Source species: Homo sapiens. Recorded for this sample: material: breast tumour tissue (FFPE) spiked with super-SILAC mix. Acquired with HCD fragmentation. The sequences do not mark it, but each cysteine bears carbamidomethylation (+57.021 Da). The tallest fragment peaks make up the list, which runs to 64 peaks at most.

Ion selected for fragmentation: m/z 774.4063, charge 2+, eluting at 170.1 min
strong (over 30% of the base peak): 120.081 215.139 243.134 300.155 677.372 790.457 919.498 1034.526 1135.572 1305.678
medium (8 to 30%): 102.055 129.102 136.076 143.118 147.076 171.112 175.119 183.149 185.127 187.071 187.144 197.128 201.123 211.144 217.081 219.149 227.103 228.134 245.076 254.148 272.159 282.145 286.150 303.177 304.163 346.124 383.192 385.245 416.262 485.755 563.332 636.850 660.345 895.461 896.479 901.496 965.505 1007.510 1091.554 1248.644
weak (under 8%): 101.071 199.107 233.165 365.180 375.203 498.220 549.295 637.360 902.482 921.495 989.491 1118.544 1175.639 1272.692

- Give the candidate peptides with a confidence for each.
  LEGLTDEINFLRQ, 99%

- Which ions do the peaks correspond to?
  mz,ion
101.071,Q immonium
102.055,E immonium
120.081,F immonium
143.118,int(GL-28)
147.076,y1
171.112,int(GL)
187.071,int(EG)
215.139,a2
217.081,int(TD)
228.134,int(IN)
243.134,b2
245.076,int(DE)
272.159,a3
282.145,b3-18
286.150,y2-17
300.155,b3
303.177,y2
346.124,int(TDE)
375.203,int(INF)
416.262,y3
563.332,y4
660.345,y5-17
677.372,y5
790.457,y6
901.496,y7-18
919.498,y7
1034.526,y8
1118.544,y9-17
1135.572,y9
1305.678,y11

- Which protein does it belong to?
  Keratin, type II cytoskeletal 8 (KRT8, P05787), residues 214 to 226.

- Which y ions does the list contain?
  y1, y2, y3, y4, y5, y6, y7, y8, y9 and y11.

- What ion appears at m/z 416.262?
  m/z 416.262 is labelled y3, which refers to the last 3 residues (LRQ), charge 1+.

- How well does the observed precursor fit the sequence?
  The deviation from the calculated m/z of 774.4068 is -0.7 ppm.